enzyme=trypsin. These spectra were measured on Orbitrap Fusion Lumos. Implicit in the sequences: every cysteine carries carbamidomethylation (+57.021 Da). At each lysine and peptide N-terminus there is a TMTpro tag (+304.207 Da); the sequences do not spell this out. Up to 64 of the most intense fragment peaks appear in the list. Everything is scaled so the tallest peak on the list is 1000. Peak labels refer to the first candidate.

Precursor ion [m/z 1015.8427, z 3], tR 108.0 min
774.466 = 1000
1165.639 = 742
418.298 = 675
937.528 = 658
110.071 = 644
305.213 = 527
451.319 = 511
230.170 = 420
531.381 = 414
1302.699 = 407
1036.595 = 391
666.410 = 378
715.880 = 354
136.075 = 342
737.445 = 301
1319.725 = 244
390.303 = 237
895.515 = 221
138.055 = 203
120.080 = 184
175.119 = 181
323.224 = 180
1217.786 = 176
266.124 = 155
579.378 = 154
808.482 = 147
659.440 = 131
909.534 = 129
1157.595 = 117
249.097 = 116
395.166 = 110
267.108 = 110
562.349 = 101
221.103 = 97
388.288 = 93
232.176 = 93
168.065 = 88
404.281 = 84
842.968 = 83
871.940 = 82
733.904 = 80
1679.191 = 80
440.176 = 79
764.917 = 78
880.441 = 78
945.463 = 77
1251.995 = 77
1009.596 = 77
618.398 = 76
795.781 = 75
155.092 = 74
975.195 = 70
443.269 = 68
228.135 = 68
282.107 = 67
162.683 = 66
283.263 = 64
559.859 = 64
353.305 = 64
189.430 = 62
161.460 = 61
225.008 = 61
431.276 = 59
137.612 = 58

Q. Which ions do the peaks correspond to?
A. 451.319 = y1 +K, 579.378 = y2 +Q, 666.410 = y3 +S, 737.445 = y4 +A, 808.482 = y5 +A, 895.515 = y6 +S, 1157.595 = y8 +MM, 418.298 = b1 +I, 531.381 = b2 +L, 659.440 = b3 +Q, 774.466 = b4 +D, 937.528 = b5 +Y, 1036.595 = b6 +V, 1165.639 = b7 +E, 1302.699 = b8 +H, 715.880 = b9++ +Q, 880.441 = b12++ +VDD, 562.349 = y2-NH3, 390.303 = a1, 909.534 = a5, 228.135 = internal-QV, 249.097 = internal-EH-H2O, 266.124 = internal-HQ, 267.108 = internal-EH, 395.166 = internal-EHQ, 110.071 = Imm-H, 136.075 = Imm-Y, 305.213 = intact tag

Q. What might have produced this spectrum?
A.
1. ILQDYVEHQVDDEMMSAASQK (prob. 99%)

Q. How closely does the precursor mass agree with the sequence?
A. The calculated m/z equals 1015.8433; accordingly, the error equals -0.6 ppm.

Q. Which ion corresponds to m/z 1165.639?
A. You are looking at b7 at m/z 1165.639, which corresponds to the first 7 residues (ILQDYVE), charge 1+.

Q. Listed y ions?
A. y1, y2, y3, y4, y5, y6 and y8.